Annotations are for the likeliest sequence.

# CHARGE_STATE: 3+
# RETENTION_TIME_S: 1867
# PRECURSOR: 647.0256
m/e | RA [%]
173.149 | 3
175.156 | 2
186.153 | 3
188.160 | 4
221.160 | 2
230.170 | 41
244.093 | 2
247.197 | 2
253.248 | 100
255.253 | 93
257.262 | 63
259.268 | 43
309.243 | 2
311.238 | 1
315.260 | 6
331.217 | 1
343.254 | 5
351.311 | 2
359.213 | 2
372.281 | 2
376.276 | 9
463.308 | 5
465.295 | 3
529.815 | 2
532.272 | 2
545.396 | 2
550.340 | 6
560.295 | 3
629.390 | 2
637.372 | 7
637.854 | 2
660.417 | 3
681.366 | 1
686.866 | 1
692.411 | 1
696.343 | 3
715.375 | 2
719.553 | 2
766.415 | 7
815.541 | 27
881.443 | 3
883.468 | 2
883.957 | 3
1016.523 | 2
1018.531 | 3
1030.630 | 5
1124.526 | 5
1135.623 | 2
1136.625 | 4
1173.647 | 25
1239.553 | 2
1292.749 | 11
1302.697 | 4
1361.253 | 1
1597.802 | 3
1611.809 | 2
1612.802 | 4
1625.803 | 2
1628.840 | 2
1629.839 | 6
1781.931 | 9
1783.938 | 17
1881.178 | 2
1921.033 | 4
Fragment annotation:
376.276	y1 +K[TMT6plex]
463.308	y2 +S
550.340	y3 +S
637.372	y4 +S
766.415	y5 +E
881.443	y6 +D
1124.526	y8 +NE
1239.553	y9 +D
343.254	b1 +[TMT6plex]-L
815.541	b3 +K[TMT6plex]D
465.295	b4++ +N
529.815	b5++ +E
1173.647	b6 +D
1302.697	b7 +E
315.260	a1
230.170	intact tag
Peptide call: [TMT6plex]-LK[TMT6plex]DNEDESSSK[TMT6plex] (prob. 99%)
Modifications: a TMT 6/10/11-plex tag on the N-terminus, a TMT 6/10/11-plex tag on K2 and a TMT 6/10/11-plex tag on K11; From protein: NAB domain-containing protein (KIW84_070753, A0A9D4VIP6); Taxon: Pisum sativum; Observed mass: 1938.055 Da

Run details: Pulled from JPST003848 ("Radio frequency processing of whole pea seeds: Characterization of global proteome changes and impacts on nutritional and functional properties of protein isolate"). Source species: Lathyrus oleraceus subsp. oleraceus. Experimental condition: material: seed protein isolate. Proteins were cut into peptides with trypsin. Instrument for these spectra: Q Exactive.